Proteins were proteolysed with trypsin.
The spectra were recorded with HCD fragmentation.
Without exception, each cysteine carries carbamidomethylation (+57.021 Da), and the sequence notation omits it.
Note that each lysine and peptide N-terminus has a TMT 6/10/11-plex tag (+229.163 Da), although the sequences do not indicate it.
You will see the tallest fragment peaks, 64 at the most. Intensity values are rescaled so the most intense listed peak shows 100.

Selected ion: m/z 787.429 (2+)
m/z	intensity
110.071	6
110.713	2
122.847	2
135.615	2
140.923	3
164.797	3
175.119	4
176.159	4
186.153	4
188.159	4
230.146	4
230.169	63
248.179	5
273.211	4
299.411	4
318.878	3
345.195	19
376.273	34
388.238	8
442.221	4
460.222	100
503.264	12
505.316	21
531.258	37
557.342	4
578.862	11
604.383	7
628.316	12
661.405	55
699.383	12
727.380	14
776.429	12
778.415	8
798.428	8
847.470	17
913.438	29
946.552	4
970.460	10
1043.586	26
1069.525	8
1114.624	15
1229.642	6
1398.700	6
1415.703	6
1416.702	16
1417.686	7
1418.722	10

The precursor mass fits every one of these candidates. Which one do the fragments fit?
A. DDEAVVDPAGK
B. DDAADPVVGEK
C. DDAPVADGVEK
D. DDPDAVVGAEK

Candidate C. b and y ions matched: 5 for A, 11 for B, 17 for C and 7 for D.

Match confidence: 0.99
Fragment matches: {"y(1)": 376.27, "y(2)": 505.32, "y(3)": 604.38, "y(4)": 661.41, "y(5)": 776.43, "y(6)": 847.47, "y(8)": 1043.59, "y(9)": 1114.62, "y(10)": 1229.64, "b(1)": 345.20, "b(2)": 460.22, "b(3)": 531.26, "b(4)": 628.32, "b(5)": 727.38, "b(7)": 913.44, "b(8)": 970.46, "b(9)": 1069.53, "a(3)": 503.26, "a(5)": 699.38, "p-H2O(2+)": 778.42, "tag ion": 230.17}